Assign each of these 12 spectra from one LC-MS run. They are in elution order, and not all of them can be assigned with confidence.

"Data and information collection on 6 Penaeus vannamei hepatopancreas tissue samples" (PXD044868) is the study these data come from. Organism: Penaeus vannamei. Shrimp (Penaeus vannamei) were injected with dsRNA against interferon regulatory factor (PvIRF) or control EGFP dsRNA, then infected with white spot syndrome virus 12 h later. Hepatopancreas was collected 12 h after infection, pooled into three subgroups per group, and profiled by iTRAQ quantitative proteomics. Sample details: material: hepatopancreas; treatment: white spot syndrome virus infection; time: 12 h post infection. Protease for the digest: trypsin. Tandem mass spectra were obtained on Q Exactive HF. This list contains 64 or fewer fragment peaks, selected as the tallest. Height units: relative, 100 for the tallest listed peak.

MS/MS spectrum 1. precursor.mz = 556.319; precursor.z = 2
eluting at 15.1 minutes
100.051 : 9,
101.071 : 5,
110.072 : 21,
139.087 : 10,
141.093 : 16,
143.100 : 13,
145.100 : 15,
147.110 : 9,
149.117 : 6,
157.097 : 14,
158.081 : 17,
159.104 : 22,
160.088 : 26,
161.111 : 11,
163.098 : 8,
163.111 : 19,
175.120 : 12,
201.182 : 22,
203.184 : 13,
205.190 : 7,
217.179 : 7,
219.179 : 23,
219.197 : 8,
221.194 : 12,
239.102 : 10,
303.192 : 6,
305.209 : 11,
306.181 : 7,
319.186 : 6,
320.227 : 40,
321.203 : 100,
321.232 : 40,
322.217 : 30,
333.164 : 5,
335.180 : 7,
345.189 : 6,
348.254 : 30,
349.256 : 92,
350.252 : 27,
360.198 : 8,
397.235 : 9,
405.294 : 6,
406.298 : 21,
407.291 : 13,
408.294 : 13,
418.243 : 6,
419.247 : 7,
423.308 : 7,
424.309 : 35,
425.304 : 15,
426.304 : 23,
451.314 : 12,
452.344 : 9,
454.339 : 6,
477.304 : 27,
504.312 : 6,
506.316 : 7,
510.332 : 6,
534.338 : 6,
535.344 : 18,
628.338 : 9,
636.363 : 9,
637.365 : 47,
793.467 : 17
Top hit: none found

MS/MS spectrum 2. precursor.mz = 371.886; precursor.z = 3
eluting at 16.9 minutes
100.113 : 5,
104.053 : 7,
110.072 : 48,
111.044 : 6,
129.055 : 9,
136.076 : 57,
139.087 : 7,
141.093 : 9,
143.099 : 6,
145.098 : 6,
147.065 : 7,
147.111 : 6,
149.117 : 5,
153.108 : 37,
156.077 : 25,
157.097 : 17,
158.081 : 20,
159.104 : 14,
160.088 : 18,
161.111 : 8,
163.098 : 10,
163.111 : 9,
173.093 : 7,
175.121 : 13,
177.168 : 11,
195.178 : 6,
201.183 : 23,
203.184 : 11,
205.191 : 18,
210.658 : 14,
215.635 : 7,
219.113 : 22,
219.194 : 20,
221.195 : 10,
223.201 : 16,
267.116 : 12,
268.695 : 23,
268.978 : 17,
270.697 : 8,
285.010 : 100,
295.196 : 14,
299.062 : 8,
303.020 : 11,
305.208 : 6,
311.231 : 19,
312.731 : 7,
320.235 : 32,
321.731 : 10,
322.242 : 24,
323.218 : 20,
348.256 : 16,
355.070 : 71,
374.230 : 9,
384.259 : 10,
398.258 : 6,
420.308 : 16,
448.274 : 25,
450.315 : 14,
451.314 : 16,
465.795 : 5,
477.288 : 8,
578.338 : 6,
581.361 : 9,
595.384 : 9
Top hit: unknown

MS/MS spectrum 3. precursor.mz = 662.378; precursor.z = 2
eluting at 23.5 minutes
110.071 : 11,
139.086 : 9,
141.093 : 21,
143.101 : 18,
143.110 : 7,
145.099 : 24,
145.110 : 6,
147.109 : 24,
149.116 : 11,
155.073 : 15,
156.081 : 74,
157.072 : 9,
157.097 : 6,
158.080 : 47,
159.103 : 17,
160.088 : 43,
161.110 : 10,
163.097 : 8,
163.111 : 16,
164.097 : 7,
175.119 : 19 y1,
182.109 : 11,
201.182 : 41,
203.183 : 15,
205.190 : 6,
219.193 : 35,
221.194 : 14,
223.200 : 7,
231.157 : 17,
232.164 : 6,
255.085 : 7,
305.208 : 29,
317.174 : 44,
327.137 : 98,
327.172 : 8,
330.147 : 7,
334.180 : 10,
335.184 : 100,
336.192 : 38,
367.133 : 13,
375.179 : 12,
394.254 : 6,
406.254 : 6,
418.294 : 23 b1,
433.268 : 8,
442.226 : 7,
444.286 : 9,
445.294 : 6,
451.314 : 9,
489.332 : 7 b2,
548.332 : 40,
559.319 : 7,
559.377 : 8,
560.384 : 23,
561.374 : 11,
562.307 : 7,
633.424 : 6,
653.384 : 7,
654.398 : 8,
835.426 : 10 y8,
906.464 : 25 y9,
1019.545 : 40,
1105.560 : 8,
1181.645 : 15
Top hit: [+304.2054]-LATQTSSVGR
Confidence: low

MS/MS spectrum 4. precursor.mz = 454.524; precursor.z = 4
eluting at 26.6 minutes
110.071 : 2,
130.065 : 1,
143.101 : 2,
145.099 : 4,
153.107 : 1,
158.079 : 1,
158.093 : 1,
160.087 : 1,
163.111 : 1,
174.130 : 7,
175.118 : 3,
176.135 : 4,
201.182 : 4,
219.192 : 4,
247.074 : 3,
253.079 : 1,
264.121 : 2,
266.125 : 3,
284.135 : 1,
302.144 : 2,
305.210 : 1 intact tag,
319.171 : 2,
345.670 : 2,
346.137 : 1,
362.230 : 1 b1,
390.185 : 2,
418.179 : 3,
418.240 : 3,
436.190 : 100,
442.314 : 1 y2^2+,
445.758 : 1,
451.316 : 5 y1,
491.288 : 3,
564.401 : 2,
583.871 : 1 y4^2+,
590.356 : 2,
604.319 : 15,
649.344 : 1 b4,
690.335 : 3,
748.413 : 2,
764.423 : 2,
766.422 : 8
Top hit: [+304.2054]-GASEPWK[+304.2054]K[+304.2054]
Confidence: low

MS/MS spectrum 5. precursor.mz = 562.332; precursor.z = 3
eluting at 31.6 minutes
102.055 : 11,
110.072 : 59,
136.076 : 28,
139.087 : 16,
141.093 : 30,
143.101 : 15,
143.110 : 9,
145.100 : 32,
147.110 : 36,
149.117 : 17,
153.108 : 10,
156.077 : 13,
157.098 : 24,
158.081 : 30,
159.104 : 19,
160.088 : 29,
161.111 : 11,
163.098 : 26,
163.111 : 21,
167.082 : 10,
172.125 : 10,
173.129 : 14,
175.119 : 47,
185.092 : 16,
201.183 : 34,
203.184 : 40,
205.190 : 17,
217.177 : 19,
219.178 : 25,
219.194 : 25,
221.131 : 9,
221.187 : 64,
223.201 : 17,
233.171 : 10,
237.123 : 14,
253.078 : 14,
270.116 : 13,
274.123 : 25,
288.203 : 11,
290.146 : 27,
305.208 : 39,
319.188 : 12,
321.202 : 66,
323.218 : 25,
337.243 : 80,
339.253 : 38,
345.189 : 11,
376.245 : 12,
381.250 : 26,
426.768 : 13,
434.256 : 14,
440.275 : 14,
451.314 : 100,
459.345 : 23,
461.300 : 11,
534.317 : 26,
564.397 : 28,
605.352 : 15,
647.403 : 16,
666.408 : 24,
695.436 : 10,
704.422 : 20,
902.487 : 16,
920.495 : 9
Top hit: no reliable match

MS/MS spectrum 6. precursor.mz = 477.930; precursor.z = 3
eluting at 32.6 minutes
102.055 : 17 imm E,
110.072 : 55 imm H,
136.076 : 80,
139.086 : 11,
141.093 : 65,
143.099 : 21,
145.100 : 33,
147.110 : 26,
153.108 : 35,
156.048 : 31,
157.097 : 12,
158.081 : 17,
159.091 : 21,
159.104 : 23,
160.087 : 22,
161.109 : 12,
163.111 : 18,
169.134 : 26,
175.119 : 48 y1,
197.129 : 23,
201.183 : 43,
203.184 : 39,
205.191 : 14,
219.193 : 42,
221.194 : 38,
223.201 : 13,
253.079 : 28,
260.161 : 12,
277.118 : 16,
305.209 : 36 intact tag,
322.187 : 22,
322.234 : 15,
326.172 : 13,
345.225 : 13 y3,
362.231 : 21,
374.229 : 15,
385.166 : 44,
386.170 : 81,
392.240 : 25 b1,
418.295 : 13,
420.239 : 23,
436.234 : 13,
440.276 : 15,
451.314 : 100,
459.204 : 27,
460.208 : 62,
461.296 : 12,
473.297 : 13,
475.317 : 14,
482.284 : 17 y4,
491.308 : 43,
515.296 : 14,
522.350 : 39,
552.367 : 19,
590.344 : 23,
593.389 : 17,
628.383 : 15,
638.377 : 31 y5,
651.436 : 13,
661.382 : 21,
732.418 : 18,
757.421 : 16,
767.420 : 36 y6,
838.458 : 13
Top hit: [+304.2054]-SLC[+57.0215]ERHGIR
Confidence: high
Modifications: an iTRAQ 8-plex tag on the N-terminus and carbamidomethylation on C3
Matched intensity: 16%
Protein match: Fatty acid desaturase 6 (FAD6, A0A3S7IB58)
Position in protein: 187-195
Residues whose order the peaks leave open: L2-C3, G7-I8

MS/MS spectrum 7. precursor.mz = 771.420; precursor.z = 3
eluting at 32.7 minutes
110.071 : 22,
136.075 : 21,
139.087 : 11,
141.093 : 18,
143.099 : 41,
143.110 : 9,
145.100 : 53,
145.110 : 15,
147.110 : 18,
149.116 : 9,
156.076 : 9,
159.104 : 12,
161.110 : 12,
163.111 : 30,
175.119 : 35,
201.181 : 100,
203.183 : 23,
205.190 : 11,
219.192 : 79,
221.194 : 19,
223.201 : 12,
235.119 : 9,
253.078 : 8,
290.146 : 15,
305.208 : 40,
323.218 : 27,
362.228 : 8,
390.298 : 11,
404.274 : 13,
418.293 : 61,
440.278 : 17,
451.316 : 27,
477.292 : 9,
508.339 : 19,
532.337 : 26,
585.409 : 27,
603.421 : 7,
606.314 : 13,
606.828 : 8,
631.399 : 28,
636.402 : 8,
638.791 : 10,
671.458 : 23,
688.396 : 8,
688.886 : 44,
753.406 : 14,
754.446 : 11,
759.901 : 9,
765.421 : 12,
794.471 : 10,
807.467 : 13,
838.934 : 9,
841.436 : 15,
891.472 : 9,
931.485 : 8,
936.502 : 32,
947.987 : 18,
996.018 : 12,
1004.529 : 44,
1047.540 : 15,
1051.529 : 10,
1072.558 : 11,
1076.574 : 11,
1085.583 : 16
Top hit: unassigned

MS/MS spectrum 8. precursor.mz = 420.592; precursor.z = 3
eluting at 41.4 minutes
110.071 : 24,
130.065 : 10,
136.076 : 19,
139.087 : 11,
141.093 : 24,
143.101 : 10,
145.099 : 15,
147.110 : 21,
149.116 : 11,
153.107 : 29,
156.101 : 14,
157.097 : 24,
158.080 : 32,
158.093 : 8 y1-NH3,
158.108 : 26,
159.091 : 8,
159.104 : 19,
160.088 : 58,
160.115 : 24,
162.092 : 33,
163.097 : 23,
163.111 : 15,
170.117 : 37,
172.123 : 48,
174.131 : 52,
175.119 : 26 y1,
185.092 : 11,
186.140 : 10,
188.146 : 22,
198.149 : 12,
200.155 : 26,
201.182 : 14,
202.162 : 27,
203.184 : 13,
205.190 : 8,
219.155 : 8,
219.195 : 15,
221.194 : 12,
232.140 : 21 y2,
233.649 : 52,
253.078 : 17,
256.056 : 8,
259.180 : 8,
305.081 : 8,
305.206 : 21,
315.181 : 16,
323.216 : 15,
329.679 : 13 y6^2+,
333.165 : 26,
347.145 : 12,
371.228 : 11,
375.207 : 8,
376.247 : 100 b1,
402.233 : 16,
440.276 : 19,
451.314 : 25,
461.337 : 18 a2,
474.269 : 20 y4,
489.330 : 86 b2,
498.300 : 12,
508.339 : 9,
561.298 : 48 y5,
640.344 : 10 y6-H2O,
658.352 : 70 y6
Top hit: [+304.2054]-ALIPSLEGR
Confidence: high
Modifications: an iTRAQ 8-plex tag on the N-terminus
Matched intensity: 29%
Residues whose order the peaks leave open: L6-E7

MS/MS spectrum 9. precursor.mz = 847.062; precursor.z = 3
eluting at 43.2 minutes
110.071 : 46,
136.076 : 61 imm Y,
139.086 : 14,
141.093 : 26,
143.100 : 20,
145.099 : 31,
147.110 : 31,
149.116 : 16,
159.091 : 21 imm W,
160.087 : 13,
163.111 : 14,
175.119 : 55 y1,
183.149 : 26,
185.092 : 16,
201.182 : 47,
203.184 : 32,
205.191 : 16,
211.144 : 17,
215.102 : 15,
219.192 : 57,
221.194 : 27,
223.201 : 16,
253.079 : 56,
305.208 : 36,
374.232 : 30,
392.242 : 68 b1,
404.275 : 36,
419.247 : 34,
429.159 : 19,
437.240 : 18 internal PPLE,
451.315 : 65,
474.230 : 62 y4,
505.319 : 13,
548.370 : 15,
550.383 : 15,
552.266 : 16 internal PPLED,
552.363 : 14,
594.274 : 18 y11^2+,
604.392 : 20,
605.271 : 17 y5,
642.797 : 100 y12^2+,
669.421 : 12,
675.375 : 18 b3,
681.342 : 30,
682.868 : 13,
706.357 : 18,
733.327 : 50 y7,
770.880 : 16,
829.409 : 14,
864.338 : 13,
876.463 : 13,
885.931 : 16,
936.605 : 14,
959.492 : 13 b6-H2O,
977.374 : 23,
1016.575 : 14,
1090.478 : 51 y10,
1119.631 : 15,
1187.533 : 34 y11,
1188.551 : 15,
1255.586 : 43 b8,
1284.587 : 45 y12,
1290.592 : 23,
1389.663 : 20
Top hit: [+304.2054]-SPWSNTYDPPLEDGAMPSDR
Confidence: very high
Modifications: an iTRAQ 8-plex tag on the N-terminus
Matched intensity: 38%
Protein match: F-actin-capping protein subunit beta (C7M84_023228, A0A3R7MIL4)
Position in protein: 72-91
Residues whose order the peaks leave open: P2-W3, S4-D8, L11-D13, G14-A15, P17-D19

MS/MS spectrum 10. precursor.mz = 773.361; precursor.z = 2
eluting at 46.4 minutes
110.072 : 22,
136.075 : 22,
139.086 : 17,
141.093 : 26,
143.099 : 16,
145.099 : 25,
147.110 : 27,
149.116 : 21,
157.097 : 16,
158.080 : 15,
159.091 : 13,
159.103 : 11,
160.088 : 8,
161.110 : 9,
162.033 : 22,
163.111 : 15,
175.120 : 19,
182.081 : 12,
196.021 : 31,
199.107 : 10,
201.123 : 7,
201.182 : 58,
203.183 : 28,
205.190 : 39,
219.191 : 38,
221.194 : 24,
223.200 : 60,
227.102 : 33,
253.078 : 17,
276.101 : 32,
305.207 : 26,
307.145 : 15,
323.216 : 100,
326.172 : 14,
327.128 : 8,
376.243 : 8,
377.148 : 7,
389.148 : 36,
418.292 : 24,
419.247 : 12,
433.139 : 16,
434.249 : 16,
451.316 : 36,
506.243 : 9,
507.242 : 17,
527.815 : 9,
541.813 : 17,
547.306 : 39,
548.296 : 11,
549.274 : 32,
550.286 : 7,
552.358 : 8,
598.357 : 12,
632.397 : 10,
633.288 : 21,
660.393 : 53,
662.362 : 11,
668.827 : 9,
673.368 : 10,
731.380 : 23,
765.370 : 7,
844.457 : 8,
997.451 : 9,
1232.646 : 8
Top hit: no confident match

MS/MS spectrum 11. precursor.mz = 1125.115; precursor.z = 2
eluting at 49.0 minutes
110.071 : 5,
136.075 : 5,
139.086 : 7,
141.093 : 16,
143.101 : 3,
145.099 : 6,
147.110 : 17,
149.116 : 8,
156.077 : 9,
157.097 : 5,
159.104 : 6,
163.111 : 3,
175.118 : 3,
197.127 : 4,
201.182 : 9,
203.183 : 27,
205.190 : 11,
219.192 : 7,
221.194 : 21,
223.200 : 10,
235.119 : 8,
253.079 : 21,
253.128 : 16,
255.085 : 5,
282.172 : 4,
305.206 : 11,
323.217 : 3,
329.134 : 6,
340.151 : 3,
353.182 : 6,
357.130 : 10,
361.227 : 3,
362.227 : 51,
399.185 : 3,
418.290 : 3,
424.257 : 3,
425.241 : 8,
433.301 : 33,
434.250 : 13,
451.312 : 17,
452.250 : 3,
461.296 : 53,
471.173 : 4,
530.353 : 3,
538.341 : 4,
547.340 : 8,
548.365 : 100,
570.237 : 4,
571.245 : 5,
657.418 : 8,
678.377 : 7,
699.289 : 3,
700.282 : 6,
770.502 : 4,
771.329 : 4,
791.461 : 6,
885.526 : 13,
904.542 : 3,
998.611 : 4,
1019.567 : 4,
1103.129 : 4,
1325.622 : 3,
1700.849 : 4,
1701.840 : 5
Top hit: no peptide assigned

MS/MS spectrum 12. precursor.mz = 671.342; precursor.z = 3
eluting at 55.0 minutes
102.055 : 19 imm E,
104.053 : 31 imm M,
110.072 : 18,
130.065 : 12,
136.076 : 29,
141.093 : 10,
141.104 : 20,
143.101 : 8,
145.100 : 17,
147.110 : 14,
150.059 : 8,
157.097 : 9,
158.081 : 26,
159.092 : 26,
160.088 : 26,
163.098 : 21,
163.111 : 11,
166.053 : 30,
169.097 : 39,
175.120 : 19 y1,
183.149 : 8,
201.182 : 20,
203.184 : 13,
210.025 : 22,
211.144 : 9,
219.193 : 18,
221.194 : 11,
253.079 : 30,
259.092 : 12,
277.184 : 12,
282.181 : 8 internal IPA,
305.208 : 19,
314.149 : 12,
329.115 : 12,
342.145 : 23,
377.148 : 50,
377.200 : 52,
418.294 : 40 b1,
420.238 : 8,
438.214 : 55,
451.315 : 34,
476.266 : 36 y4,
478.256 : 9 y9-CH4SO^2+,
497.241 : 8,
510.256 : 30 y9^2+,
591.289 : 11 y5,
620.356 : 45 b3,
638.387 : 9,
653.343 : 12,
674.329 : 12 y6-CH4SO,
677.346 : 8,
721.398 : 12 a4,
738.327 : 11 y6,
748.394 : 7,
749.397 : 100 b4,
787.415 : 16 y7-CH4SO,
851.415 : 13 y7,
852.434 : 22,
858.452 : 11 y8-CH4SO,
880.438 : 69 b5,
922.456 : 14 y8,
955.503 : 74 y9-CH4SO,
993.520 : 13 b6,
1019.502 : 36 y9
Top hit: [+304.2054]-LSDEMIPALM[+15.9949]DMGIR
Confidence: low
Other possibilities: [+304.2054]-LSDEMLPALM[+15.9949]DMGIR (low)
The sequence fits with Ile and with Leu.